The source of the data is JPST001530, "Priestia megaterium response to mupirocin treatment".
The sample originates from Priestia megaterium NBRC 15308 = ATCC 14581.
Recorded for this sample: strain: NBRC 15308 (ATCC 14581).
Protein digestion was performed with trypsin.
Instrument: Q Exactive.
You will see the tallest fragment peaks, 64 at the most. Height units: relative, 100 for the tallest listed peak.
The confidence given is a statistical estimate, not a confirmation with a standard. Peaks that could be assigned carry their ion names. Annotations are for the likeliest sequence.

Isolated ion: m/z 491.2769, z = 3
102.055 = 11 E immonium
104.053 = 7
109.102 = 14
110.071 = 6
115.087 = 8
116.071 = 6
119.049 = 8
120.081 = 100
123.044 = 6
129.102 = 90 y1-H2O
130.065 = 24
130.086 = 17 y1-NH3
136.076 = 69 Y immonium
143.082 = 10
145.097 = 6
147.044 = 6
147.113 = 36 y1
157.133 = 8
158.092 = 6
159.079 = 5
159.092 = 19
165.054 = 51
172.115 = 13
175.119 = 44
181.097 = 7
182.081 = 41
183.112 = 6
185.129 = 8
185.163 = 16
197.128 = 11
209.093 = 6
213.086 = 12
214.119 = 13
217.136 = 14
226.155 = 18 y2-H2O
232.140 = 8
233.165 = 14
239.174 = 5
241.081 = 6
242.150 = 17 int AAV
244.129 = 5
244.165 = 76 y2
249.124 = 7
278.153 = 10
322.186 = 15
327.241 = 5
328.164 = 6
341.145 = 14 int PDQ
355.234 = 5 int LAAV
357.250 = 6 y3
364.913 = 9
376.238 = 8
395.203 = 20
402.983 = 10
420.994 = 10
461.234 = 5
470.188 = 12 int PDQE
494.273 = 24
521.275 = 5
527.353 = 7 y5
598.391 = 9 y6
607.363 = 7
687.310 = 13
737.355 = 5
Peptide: KYPDQELAAVIPK
Confidence: probable, 90%
PTMs: none; Formula: C68H110N16O20; Share of listed intensity explained: 36%; Backbone bonds with an ion: 5 of 12; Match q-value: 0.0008; Source protein: Antibiotic biosynthesis monooxygenase family protein (BG04_23, A0A0B6AL58); Precursor neutral mass: 1470.809 Da; Residues the ladder does not order: K1-L7, A9-V10